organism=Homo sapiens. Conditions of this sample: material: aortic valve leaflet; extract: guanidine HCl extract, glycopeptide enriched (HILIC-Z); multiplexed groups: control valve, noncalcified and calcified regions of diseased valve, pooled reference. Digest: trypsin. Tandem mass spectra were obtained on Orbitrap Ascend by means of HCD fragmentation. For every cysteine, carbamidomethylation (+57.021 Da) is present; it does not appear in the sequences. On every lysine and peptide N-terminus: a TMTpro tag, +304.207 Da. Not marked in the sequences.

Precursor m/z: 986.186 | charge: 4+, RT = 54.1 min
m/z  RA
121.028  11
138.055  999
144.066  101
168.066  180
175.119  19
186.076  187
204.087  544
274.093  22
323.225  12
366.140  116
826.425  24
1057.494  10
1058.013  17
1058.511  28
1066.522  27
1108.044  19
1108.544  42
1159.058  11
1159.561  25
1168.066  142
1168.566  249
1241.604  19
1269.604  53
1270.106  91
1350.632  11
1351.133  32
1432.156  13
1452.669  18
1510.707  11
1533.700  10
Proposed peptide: GTFTDCALANMTEQIR plus an N-glycan near 1810 Da; its composition is open
Est. probability: 0.90
Measured neutral mass: 3940.715 Da
Peak identities: 138.06 = HexNAc fragment; 144.07 = HexNAc fragment; 168.07 = HexNAc-2H2O; 175.12 = y(1); 186.08 = HexNAc-H2O; 204.09 = HexNAc; 366.14 = HexHexNAc; 826.43 = b(5); 1057.49 = b(7); 1058.51 = y(9)-17; 1066.52 = Y0^2+; 1168.07 = Y1^2+; 1168.57 = Y1^2+ iso1; 1241.60 = b(9); 1269.60 = Y2^2+; 1270.11 = Y2^2+ iso1; 1350.63 = Y3^2+; 1351.13 = Y3^2+ iso1